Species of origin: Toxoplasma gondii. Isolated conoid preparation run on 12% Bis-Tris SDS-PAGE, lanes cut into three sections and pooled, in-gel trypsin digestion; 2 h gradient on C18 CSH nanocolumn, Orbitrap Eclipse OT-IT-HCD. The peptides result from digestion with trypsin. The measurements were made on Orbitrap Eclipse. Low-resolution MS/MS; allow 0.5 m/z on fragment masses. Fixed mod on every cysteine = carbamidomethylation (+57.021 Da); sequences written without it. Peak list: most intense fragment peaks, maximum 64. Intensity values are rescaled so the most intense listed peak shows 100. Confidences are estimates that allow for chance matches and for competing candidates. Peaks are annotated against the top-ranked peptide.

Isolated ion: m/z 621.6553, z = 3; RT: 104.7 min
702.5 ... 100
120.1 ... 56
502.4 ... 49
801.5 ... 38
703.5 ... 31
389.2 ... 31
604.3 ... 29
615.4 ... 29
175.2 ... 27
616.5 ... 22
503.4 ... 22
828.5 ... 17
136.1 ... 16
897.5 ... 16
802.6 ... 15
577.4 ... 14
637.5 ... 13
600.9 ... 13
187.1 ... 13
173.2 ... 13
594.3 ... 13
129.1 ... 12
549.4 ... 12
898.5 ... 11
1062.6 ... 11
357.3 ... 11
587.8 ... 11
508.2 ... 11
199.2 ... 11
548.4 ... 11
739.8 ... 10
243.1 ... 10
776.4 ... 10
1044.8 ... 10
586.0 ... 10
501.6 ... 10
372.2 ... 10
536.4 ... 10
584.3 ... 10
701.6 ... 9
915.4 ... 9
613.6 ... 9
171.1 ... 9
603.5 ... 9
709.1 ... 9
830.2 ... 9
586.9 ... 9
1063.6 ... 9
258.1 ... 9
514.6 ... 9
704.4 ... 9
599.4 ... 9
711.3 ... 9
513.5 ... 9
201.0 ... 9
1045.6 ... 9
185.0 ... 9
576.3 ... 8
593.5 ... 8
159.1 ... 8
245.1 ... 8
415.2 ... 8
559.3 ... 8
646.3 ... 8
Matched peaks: 175.2 [y1 +R] | 389.2 [y3 +VD] | 502.4 [y4 +L] | 615.4 [y5 +L] | 702.5 [y6 +S] | 801.5 [y7 +V] | 171.1 [b2 +VA] | 584.3 [b6] | 915.4 [b9 +EDS] | 1062.6 [b10 +F] | 372.2 [y3-NH3] | 357.3 [b4 or b7²⁺] | 120.1 [imm(F)] | 503.4 [y4+i] | 703.5 [y6+i] | 802.6 [y7+i] | 1063.6 [b10+i]
Best candidate: VAGENLEDSFVSLLVDR 99%
Mods: none
Calculated monoisotopic mass: 1861.9422 Da
Precursor error: +1.0 ppm
Intensity explained: 47%
Bonds covered: 9 of 16
Taxon: Toxoplasma gondii
Residues the ladder does not order: V1-A2, G3-L6, E7-S9, V15-D16